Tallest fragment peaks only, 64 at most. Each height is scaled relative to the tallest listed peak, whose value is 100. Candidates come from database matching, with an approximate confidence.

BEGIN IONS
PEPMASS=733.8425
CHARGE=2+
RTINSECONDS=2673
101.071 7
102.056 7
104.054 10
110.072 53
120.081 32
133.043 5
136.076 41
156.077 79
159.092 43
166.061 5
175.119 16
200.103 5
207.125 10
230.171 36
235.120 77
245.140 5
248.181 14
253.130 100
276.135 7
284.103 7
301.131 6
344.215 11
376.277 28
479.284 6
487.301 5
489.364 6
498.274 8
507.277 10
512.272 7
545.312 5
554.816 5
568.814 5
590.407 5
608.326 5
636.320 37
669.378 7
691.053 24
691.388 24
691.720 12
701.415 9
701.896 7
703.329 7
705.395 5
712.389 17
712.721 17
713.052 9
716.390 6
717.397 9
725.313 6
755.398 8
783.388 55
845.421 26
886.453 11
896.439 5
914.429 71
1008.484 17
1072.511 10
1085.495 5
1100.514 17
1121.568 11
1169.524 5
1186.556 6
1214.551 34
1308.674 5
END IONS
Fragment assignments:
imm. E	102.056
imm. M	104.054
imm. H	110.072
imm. F	120.081
imm. Y	136.076
y1	156.077
imm. W	159.092
intact tag	230.171
y2-H2O	235.120
y2	253.130
WN internal	301.131
b1	344.215
a2	479.284
b2	507.277
a3	608.326
b3	636.320
a4	755.398
b4	783.388
b5	914.429
a6	1072.511
b6	1100.514
a7	1186.556
b7	1214.551
Top candidate: [TMT6plex]-NYEFMWNPH
Confidence: 0.99
Molecular formula: C66[13C]4H92N15[15N]O17S
Calculated monoisotopic mass: 1465.6652 Da
Intensity explained: 65%
Bonds covered: 8 of 8
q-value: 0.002
Observed mass: 1465.670 Da
Specificity: one end was not made by the enzyme

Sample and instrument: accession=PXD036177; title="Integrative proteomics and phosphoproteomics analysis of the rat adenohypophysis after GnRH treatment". The analysed material came from Rattus norvegicus. Sample conditions: material: adenohypophysis; multiplexed conditions: negative control and GnRH (gonadorelin) treated. The peptides result from digestion with trypsin. For these measurements the instrument was Q Exactive HF and fragmentation was done by HCD.